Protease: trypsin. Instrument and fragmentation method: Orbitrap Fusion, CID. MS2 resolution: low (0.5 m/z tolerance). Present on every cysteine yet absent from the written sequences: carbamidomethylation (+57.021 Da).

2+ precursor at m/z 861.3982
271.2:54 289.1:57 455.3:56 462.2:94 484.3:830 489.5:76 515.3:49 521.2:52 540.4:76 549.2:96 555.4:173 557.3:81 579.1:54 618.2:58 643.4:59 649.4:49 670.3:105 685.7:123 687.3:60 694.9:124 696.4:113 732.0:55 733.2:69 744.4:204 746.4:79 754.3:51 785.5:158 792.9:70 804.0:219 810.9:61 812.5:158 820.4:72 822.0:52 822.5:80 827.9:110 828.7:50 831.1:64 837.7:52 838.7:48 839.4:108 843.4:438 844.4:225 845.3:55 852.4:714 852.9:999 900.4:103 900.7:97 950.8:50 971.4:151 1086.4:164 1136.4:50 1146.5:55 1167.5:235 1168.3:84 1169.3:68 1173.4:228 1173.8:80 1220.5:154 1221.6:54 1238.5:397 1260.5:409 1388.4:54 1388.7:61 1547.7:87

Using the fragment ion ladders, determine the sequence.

The precursor's neutral mass is 1720.782 Da, given m/z 861.3982 and charge 2+.

y series, read from the C-terminus, starting from water plus a proton (19.018):
y(n) 484.3: +465.3 = a stretch of undetermined residues
y(n) 555.4: +71.1 = A
y(n) 670.3: +114.9 = D
y(n) 785.5: +115.2 = D
y(n) 900.4: +114.9 = D
y(n) 971.4: +71.0 = A
y(n) 1086.4: +115.0 = D
y(n) 1173.4: +87.0 = S
y(n) 1260.5: +87.1 = S
y(n) 1388.7: +128.2 = K/Q
MH+ minus the last y ion: 333.1 = a mass that would fit F + W, or M(+15.99) + W

In the b series, reading runs from the N-terminus and begins at a proton (1.007):
b(n) 462.2: +461.2 = a stretch of undetermined residues
b(n) 549.2: +87.0 = S
b(n) 822.5: +273.3 = a mass that would fit C(+57.02) + L/I, or S + W
b(n) 1167.5: +345.0 = a stretch of undetermined residues
b(n) 1238.5: +71.0 = A
b(n) 1547.7: +309.2 = a stretch of undetermined residues
Subtracting water and the last b ion from MH+: 156.1 = R

Reading, N- to C-terminus: [333.1 Da](K/Q)SSDADDDA[309.2 Da]R (unresolved stretches are given as masses).

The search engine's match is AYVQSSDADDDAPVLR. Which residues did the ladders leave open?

Gap 333.1 -> AYV (333.169)
Gap 309.2 -> PVL (309.205)
Its calculated mass is 1720.790 Da, and the precursor gives 1720.782.

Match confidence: firm
Assignments: 271.2 is y2-NH3, 462.2 is b4, 484.3 is y4, 521.2 is a5, 549.2 is b5, 555.4 is y5, 618.2 is b6-H2O, 670.3 is y6, 694.9 is y13++, 733.2 is b7-H2O, 744.4 is y14++, 785.5 is y7, 822.5 is b8, 852.4 is parent-H2O++, 900.4 is y8, 971.4 is y9, 1086.4 is y10, 1167.5 is b11, 1173.4 is y11, 1220.5 is b12-H2O, 1238.5 is b12, 1260.5 is y12, 1388.7 is y13, 1547.7 is b15